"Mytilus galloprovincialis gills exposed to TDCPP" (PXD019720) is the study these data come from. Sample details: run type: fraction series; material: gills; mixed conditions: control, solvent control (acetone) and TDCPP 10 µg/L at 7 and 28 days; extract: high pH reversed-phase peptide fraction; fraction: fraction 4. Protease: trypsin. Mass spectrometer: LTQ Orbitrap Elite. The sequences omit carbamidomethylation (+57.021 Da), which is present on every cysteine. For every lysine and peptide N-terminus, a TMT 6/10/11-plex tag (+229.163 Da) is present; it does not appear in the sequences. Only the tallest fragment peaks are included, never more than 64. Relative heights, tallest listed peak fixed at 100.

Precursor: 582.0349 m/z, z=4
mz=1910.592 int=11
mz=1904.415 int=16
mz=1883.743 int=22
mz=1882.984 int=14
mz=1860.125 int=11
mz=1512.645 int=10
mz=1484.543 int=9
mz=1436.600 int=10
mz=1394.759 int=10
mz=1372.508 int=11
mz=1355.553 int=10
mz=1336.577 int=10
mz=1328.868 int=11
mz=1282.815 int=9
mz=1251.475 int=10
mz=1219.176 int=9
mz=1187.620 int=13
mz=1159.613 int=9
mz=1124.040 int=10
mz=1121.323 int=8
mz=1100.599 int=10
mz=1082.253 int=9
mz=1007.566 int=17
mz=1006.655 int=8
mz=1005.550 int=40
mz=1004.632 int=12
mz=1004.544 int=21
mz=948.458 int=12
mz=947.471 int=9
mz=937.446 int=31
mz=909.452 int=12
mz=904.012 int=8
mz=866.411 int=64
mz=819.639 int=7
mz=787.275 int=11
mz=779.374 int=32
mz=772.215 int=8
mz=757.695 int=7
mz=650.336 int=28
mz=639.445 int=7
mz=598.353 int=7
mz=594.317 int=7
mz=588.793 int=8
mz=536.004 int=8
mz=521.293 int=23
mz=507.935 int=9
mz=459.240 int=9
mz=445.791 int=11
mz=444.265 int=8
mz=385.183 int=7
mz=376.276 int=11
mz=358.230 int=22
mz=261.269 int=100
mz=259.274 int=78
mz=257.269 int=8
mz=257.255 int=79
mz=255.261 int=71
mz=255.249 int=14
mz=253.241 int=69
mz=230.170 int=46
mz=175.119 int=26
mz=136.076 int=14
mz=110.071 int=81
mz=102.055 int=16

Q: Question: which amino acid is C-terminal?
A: Arginine (R)

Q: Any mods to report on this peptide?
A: Yes, this peptide has oxidation on M8.

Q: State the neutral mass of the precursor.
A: Computed: 2324.110 Da. Method: (m/z − 1.00728) × 4.

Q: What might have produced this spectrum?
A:
* QYEESAHM[+15.9949]AQEEKDR [confident]

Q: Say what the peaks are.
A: 102.055 is immonium E, 110.071 is immonium H, 136.076 is immonium Y, 175.119 is y1, 230.170 is whole tag, 358.230 is b1, 521.293 is b2, 650.336 is b3, 779.374 is b4, 866.411 is b5, 909.452 is a6, 937.446 is b6, 1187.620 is y8-CH4SO

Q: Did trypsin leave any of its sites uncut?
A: 1 missed, following K13.

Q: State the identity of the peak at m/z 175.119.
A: The peak at m/z 175.119 comes from y1, that is, the last residue (R), charge 1+.

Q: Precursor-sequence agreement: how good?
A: The calculated m/z equals 582.0350; accordingly, the error equals -0.2 ppm.

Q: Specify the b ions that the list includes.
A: b1, b2, b3, b4, b5 and b6.